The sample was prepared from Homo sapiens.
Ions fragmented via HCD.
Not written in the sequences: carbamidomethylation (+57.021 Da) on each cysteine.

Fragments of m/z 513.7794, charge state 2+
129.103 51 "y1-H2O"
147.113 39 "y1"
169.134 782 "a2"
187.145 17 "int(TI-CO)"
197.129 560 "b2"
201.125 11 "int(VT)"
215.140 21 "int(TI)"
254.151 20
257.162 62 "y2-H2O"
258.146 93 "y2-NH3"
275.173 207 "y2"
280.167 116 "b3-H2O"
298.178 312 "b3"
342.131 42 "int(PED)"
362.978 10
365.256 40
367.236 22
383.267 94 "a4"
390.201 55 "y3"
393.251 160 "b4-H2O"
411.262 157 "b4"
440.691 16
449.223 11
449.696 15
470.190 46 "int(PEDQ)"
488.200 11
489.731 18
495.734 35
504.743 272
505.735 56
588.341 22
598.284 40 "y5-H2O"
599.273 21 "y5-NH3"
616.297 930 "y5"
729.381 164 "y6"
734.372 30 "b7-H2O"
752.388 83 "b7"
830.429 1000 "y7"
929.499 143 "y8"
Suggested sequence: PVTIPEDQK
Conf.: 99%
Not ruled out: none found
Chemical formula: C45H75N11O16; Calculated monoisotopic mass: 1025.5393 Da; Explained intensity: 91%; Bond coverage: 7 of 8; Order not shown by the fragments: P5-E6